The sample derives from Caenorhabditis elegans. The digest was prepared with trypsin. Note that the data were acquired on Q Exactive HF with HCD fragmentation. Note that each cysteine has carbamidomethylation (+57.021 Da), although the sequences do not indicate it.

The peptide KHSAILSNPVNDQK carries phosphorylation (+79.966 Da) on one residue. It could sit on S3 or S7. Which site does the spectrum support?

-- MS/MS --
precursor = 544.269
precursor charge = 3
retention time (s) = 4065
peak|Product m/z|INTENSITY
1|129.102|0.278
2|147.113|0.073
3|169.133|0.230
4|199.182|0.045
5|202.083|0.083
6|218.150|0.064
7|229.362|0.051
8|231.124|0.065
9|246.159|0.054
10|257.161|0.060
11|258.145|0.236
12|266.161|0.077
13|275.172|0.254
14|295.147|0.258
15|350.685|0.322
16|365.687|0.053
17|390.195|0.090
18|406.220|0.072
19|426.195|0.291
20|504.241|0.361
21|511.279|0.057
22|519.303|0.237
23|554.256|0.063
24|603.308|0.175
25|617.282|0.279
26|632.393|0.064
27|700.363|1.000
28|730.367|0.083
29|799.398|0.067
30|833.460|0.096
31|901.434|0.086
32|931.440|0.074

S3, not S7, is consistent with b5+ at 617.282, b6+ at 730.367 and y8+ at 901.434. Assigned site S3: KHS[Phospho]AILSNPVNDQK.

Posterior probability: 99%
Fragment assignments: y1+ = 147.113, y2+ = 275.172, y3+ = 390.195, y4+ = 504.241, y5+ = 603.308, y6+ = 700.363, y6++ = 350.685, y8+ = 901.434, b2+ = 266.161, b5+ = 617.282, b6+ = 730.367, b6++ = 365.687, b8+ = 931.440, y1-H2O+ = 129.102, y2-H2O+ = 257.161, y2-NH3+ = 258.145, b4-H3PO4+ = 406.220, b5-H3PO4+ = 519.303, b6-H3PO4+ = 632.393, b8-H3PO4+ = 833.460, internal SN = 202.083, internal PVNDQ = 554.256